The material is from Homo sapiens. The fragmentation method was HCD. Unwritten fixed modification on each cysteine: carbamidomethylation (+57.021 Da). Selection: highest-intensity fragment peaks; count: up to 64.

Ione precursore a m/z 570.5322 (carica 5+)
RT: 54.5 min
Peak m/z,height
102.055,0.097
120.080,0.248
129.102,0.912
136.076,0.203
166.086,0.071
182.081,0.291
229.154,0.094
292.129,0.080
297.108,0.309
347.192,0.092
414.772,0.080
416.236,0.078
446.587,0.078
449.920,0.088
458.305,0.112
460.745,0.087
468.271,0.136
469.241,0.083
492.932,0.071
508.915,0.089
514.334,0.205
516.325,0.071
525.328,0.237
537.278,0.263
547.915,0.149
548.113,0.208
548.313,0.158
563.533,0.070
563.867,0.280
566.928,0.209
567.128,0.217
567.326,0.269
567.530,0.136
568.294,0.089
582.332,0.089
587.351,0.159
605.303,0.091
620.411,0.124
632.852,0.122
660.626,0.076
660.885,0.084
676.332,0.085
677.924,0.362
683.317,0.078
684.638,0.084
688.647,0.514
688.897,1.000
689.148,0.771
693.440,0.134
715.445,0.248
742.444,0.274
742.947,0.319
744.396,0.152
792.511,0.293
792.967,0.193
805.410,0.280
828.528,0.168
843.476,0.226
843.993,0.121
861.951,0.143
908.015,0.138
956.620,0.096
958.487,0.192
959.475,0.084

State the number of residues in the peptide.
26 residues long.

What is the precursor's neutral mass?
2847.625 Da [(m/z − 1.00728) × 5].

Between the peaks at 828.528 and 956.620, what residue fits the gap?
Between the peaks lies a gap of 128.092, matching lysine (K), for which the residue mass is 128.095.

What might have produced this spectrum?
PPQRTAGVKVETTEDLVAKLKEIGRI (confidence 99%)

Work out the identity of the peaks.
y12^2+	677.92
y13^2+ iso1	742.95
b15^2+	805.41
y10^2+	563.87
y13^2+	742.44
prec-NH3^5+ iso1	567.33
b15^3+	537.28
y6	715.45
prec-NH3^5+	567.13
prec-H2O^5+	566.93
y9^2+	514.33
y14^2+	792.97
y7	828.53
y5	587.35
b16^2+	861.95
y16^2+	908.02
prec-NH3^5+ iso2	567.53
b9^2+	468.27
y11^2+	620.41
b12^2+	632.85
y4	458.31
Imm-E	102.06
y8	956.62
b11^2+	582.33
y7^2+	414.77